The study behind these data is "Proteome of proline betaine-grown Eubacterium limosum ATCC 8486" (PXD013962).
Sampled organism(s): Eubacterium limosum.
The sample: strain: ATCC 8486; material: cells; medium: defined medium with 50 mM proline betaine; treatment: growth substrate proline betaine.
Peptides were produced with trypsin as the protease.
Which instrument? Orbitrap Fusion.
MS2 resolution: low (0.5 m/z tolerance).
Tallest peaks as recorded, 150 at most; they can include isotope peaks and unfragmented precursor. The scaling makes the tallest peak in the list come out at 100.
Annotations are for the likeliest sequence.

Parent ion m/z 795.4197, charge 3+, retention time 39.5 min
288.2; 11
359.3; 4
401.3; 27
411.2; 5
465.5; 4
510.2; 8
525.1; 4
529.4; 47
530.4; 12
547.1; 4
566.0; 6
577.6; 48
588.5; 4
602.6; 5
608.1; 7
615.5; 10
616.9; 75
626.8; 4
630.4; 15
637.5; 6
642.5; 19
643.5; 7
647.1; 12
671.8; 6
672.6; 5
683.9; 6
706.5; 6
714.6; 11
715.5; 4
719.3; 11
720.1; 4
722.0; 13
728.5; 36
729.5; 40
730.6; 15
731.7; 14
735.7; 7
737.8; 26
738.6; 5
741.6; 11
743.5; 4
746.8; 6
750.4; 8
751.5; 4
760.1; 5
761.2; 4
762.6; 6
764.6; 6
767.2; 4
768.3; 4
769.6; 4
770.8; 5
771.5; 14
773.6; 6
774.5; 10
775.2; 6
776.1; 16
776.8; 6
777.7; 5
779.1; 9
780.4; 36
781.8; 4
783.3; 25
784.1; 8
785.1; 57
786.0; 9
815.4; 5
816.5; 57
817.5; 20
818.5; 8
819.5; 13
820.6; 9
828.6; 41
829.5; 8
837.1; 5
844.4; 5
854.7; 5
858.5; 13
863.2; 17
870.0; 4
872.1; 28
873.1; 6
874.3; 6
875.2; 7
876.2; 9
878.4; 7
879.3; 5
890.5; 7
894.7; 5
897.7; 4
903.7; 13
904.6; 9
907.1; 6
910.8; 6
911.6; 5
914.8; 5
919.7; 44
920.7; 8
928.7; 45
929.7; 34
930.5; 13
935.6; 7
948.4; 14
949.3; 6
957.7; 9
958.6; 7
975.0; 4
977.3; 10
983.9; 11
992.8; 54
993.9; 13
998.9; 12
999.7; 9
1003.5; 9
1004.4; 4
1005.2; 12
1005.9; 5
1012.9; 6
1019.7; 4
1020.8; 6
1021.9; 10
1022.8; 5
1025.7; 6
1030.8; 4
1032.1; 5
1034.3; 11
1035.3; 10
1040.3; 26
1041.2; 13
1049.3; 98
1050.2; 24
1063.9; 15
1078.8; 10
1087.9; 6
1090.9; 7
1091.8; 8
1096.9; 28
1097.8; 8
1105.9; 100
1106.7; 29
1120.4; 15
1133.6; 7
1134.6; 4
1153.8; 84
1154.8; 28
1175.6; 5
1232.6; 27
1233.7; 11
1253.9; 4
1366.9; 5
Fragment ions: 288.2 (y2+), 401.3 (y3+), 529.4 (y4+), 530.4 (y4+ isotope), 642.5 (y5+), 643.5 (y5+ isotope), 647.1 (b12++), 719.3 (b13-H2O++), 728.5 (b13++), 729.5 (y6+), 730.6 (y6+ isotope), 750.4 (b7+), 751.5 (b7+ isotope), 776.1 (b14-H2O++), 785.1 (b14++), 816.5 (y7+), 817.5 (y7+ isotope), 819.5 (b15-H2O++), 828.6 (b15++), 872.1 (b16++), 919.7 (b17-H2O++), 928.7 (b17++), 929.7 (y8+), 930.5 (y8+ isotope), 935.6 (b9+), 992.8 (b18++), 1049.3 (b19++), 1105.9 (b20++)
Best match: SHSPEVLGQLDEYLSSLQILR, almost certain
Theoretical neutral mass: 2383.2383 Da
Mass error: -0.4 ppm
Share of listed intensity explained: 41%
Bonds covered: 11 of 20
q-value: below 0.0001